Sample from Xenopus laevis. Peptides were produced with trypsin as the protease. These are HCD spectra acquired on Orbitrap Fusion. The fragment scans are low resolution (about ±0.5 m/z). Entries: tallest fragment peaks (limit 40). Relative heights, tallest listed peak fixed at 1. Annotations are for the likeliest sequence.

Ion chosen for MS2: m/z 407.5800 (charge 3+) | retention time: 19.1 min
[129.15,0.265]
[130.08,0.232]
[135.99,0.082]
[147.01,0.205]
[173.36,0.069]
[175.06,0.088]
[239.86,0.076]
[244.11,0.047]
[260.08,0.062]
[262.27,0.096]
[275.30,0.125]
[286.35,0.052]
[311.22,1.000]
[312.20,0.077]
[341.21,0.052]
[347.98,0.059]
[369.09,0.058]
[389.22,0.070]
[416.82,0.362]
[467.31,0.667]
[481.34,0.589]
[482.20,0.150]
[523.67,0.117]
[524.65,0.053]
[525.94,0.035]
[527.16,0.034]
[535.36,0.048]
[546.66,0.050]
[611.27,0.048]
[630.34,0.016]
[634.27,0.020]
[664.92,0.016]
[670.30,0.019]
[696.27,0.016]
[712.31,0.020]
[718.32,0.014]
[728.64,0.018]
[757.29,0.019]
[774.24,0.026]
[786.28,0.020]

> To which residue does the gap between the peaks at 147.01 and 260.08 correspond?
Subtraction gives 113.07, which matches the residue mass of leucine or isoleucine (L/I) (113.08).

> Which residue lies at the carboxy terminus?
K, that is, lysine.

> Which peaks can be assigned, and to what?
| m/z | ion |
|---|---|
| 147.01 | y1 +K |
| 260.08 | y2 +I |
| 369.09 | y6++ |
| 286.35 | b5++ |
| 718.32 | b6 +F |
| 481.34 | b8++ +DK |
| 129.15 | y1-H2O |
| 467.31 | b4-NH3 |
| 416.82 | y7-H2O++ or b7++ |

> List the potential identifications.
KEILSFDKIK
Estimated probability: 99%

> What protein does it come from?
scaffold attachment factor B2 (safb.L, A0A1L8HWX4), residues 542 to 551 (other genes whose proteins hold it: 1).

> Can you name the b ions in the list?
b5, b6 and b8.

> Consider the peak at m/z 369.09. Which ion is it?
Peak m/z 369.09 -> y6++: the last 6 residues (SFDKIK), charge 2+.

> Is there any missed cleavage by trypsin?
It contains 2, located after K1 and K8.